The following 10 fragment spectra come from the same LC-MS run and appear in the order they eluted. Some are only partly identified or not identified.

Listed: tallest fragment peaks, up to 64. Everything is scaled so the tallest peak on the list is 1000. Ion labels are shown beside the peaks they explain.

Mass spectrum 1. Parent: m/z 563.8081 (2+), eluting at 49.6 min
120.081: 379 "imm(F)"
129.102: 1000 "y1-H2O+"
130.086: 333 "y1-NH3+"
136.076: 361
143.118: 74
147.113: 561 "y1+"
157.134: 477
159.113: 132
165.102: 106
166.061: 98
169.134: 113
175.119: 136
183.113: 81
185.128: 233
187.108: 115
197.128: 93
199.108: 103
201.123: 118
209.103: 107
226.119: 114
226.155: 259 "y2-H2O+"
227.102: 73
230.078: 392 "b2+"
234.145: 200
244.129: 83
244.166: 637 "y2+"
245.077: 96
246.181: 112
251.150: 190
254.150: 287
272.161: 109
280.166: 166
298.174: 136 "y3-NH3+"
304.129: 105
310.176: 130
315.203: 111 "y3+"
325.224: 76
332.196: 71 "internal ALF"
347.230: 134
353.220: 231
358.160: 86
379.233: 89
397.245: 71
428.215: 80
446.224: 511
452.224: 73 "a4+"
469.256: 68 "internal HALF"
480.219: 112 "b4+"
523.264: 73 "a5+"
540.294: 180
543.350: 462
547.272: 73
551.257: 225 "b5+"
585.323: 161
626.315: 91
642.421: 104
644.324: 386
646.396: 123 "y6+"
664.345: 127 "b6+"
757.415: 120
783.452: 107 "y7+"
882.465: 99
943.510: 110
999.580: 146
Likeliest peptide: DNIHALFAPK at M+1 (prob. 0.99)
Formula: C52H80N14O14 | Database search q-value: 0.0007 | Order not fixed by the main ion series: D1-N2

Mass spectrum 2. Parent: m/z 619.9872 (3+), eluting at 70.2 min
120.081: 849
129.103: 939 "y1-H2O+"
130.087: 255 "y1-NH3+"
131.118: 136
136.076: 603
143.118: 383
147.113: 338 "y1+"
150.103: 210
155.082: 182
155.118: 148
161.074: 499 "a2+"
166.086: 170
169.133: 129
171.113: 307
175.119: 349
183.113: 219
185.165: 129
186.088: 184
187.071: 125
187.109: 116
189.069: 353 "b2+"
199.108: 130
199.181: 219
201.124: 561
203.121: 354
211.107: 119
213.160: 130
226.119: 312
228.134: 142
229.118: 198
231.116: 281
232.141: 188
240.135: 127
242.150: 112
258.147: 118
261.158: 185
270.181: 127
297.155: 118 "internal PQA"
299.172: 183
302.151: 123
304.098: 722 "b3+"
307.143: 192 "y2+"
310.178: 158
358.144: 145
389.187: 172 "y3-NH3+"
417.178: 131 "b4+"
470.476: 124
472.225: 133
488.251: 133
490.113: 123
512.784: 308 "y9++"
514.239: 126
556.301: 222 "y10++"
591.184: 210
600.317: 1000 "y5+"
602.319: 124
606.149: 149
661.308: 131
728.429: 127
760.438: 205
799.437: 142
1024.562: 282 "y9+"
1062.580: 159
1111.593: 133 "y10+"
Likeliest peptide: GMDLVMVSPQAKPPVC(cam)K at M+1 (prob. 0.99)
Formula: C80H137N21O23S3 | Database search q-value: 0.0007 | Order not fixed by the main ion series: G1-M2, V5-V7, P9-K12, P13-V15

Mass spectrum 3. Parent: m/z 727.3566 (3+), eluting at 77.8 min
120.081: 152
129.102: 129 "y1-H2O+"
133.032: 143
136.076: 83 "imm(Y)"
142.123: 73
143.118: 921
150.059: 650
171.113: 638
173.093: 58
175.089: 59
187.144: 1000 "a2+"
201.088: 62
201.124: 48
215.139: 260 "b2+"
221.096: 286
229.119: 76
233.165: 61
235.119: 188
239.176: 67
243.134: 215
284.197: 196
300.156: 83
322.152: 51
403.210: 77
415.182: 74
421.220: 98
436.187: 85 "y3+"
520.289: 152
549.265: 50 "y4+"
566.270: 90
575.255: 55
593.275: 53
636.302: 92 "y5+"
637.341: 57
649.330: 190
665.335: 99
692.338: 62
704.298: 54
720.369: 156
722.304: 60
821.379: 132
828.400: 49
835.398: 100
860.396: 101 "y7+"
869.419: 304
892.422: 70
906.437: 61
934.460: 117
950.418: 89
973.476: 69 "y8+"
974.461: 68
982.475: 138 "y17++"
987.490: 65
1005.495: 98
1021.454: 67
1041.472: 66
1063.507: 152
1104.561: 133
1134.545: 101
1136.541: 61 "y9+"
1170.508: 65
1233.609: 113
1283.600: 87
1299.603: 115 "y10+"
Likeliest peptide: TIGGLSNHVYYLSHSLC(cam)EK at M+2 (prob. 0.75) or TIGGLSN(deam)HVYYLSHSLC(cam)EK at M+1 (prob. 0.15)

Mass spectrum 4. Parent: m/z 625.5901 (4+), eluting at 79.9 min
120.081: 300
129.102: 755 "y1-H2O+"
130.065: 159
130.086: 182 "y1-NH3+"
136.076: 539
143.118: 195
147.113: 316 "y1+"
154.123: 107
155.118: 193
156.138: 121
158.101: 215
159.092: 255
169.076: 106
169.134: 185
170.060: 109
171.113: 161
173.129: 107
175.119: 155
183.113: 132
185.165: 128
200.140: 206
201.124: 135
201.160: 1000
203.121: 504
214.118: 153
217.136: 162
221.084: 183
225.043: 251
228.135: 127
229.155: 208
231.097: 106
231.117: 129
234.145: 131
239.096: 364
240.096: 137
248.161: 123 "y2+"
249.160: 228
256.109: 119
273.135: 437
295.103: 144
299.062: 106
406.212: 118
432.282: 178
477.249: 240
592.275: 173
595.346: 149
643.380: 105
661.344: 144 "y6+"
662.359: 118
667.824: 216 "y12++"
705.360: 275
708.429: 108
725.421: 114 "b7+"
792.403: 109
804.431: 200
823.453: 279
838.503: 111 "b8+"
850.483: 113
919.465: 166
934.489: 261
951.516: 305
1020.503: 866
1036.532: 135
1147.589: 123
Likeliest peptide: IKEPSIGLVNIGTEEEKGNELTK at M+1 (prob. 0.90)
Formula: C108H184N28O39 | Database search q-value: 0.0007 | Order not fixed by the main ion series: I1-G7, V9-I11, G12-K17, G18-L21

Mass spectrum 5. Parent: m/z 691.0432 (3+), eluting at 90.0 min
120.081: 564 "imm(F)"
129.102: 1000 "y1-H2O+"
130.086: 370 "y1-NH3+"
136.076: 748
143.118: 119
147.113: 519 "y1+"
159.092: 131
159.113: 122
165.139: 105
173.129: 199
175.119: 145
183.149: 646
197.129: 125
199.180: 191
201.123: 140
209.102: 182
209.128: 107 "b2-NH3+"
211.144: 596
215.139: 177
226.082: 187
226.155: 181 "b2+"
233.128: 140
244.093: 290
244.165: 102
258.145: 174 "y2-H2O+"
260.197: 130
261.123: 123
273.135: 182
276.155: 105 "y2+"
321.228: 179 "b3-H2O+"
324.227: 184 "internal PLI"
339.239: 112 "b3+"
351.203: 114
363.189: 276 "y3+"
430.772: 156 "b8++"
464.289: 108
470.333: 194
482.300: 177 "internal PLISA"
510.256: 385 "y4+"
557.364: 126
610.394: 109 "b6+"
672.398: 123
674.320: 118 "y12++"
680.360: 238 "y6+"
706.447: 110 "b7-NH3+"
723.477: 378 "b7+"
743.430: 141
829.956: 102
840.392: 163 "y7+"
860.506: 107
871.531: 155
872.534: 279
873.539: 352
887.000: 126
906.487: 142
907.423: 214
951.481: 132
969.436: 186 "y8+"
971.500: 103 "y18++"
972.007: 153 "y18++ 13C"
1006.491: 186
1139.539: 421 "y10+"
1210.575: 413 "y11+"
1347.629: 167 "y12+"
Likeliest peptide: KPLISAIHAGLEC(cam)GIFSEK at M+1 (prob. 0.99)
Formula: C93H152N24O27S | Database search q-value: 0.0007 | Order not fixed by the main ion series: I4-A6, G10-L11, G14-I15

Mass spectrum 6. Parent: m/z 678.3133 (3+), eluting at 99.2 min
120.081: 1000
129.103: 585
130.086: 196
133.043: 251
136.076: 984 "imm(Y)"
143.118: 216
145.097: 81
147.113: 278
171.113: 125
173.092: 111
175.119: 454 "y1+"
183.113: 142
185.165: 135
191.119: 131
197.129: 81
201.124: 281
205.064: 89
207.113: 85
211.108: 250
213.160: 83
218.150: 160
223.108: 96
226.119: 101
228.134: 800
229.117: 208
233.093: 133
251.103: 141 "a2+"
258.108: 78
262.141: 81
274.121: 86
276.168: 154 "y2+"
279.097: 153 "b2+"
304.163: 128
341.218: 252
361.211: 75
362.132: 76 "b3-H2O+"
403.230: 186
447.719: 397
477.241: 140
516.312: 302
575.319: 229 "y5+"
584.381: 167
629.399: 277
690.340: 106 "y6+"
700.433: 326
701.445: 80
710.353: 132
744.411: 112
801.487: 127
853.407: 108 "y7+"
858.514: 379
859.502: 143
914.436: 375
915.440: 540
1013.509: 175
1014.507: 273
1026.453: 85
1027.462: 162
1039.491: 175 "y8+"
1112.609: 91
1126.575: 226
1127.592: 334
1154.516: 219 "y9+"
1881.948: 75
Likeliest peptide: YDTAADIKDWYDGELTR at M+1 (prob. 0.98)
Formula: C90H130N22O32 | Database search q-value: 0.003 | Order not fixed by the main ion series: Y1-D2, T3-K8, G13-L15

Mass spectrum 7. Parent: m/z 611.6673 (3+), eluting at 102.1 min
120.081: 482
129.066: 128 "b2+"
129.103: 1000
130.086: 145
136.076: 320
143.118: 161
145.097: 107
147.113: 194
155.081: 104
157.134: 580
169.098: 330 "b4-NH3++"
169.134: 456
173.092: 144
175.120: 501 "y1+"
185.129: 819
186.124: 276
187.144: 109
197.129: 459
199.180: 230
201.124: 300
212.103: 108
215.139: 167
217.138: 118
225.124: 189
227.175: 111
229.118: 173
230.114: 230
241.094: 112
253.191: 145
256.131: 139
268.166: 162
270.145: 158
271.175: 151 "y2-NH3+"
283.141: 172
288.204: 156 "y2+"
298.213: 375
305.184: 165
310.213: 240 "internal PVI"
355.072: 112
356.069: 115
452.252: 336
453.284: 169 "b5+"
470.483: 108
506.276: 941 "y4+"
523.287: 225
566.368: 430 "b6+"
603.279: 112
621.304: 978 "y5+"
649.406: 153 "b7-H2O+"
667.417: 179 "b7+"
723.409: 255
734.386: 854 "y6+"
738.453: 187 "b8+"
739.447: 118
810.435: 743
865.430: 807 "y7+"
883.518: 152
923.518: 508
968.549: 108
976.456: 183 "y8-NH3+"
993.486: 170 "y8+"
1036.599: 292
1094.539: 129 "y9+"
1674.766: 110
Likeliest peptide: AGKPVITATQMLDSMIR at M+1 (prob. 0.99)
Formula: C78H138N22O24S2 | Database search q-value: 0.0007 | Order not fixed by the main ion series: A1-G2, K3-V5, S14-M15

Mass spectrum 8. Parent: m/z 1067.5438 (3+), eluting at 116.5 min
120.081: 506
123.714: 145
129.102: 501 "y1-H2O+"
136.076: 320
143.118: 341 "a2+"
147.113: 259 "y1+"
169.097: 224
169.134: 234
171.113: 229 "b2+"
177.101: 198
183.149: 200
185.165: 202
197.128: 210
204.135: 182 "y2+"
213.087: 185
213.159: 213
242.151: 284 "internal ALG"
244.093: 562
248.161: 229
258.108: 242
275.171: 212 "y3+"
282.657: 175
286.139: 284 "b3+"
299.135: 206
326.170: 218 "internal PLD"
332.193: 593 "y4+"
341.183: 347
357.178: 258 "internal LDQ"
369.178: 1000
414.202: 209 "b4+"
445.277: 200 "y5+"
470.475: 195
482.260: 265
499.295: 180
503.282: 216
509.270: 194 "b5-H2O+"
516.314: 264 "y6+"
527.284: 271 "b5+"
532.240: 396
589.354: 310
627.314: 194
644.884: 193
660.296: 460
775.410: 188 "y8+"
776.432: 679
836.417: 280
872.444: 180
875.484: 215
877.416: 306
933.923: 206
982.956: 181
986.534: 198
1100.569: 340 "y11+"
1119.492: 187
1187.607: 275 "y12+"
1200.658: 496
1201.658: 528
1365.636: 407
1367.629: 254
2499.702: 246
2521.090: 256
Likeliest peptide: GLDQLIN(deam)IETHMPVHIAESPLDC(cam)VALGAGK at M+1 (prob. 0.65) or GLDQLINIETHMPVHIAESPLDC(cam)VALGAGK at M+2 (prob. 0.25)

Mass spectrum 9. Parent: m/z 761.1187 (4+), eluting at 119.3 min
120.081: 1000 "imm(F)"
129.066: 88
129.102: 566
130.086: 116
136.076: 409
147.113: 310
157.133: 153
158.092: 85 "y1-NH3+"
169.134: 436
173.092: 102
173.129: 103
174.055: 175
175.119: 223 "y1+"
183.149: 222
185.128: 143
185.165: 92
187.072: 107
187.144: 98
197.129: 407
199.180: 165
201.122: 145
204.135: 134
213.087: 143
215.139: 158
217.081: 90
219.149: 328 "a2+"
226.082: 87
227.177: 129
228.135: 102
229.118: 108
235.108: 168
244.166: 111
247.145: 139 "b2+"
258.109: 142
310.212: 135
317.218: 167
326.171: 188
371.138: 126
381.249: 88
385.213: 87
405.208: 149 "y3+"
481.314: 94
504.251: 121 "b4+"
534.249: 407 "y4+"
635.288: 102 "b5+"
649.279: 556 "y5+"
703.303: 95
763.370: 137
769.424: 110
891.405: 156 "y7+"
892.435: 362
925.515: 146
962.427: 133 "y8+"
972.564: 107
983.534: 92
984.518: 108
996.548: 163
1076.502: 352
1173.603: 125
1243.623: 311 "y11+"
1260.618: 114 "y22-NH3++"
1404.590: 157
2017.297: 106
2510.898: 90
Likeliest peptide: FVEQMVSEFTENEVKPIAAEIDETER at M+1 (prob. 0.90)
Formula: C132H206N32O48S | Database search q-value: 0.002 | Order not fixed by the main ion series: F1-V2, E3-Q4, V6-K15, P16-A18, E20-I21, T24-E25

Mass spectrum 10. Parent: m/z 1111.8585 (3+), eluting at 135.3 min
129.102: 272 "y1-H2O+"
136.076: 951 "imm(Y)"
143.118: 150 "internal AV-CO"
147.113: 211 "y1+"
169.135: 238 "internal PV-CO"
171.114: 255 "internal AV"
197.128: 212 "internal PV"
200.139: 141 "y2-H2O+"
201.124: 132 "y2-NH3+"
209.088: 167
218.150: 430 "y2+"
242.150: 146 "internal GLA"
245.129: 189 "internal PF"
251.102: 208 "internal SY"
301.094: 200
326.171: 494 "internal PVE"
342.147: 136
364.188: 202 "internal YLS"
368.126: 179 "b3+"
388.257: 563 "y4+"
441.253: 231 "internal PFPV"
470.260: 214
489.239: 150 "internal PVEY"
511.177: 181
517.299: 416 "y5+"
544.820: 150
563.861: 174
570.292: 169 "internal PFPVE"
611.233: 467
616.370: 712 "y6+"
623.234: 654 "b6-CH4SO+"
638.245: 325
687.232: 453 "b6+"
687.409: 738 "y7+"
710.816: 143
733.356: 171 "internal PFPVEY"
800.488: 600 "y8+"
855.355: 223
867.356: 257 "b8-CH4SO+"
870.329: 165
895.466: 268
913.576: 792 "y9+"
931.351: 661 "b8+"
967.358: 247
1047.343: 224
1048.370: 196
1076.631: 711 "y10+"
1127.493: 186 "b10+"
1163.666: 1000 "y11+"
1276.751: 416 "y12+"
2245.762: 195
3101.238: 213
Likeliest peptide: YGM(ox)MGMPFPVEYGGSGTDYLSYIIAVEGLAK at M+1 (prob. 0.75) or YGMM(ox)GMPFPVEYGGSGTDYLSYIIAVEGLAK at M+1 (prob. 0.10) or YGMMGM(ox)PFPVEYGGSGTDYLSYIIAVEGLAK at M+1 (prob. 0.10)

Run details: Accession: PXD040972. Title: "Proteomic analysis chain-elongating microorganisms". The enzyme used for digestion was trypsin. Instrument = Q Exactive; fragmentation = HCD.